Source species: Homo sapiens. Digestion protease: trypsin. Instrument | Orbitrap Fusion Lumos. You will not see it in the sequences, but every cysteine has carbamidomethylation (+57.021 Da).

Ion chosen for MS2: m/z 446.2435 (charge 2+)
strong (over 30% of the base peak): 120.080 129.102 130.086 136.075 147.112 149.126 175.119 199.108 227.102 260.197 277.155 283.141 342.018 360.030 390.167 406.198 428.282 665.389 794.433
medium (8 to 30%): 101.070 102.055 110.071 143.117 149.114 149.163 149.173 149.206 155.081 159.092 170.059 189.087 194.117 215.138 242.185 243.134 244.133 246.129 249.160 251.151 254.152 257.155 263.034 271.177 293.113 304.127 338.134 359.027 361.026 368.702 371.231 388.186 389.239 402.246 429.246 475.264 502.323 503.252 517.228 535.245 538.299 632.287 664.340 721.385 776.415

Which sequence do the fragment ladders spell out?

With a charge of 2+, the precursor at m/z 446.2435 amounts to 890.472 Da as a neutral molecule.

y series (read from the C-terminus; start 19.018, water plus a proton):
y1 147.112: +128.094 = K
y2 260.197: +113.085 = L/I
y3 389.239: +129.042 = E
y4 502.323: +113.084 = L/I
y5 665.389: +163.066 = Y
y6 794.433: +129.044 = E
Between the last y ion and the whole peptide (MH+): 97.05 = P

b ions, from the N-terminus, starting at a proton (1.007):
b2 227.102: +226.095 = tentatively E + P, order unknown
b3 390.167: +163.065 = Y
b4 503.252: +113.085 = L/I
b5 632.287: +129.035 = E
End of the b ladder to MH+ - H2O: 241.18 = tentatively K + L/I, order unknown

The matched sequence, PEYLELK, has a theoretical mass of 890.475 Da. The masses do not tell L from I, so that choice is not read from the ladders.

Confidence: 0.99
What each peak is: 147.112 = y1, 260.197 = y2, 389.239 = y3, 502.323 = y4, 665.389 = y5, 794.433 = y6, 227.102 = b2, 390.167 = b3, 503.252 = b4, 632.287 = b5, 129.102 = y1-18, 130.086 = y1-17, 242.185 = y2-18, 371.231 = y3-18, 776.415 = y6-18, 199.108 = a2, 215.138 = int. LE-28, 243.134 = int. LE, 249.160 = int. YL-28, 277.155 = int. YL, 293.113 = int. EY, 388.186 = int. EYL-18, 406.198 = int. EYL, 102.055 = Imm-E, 136.075 = Imm-Y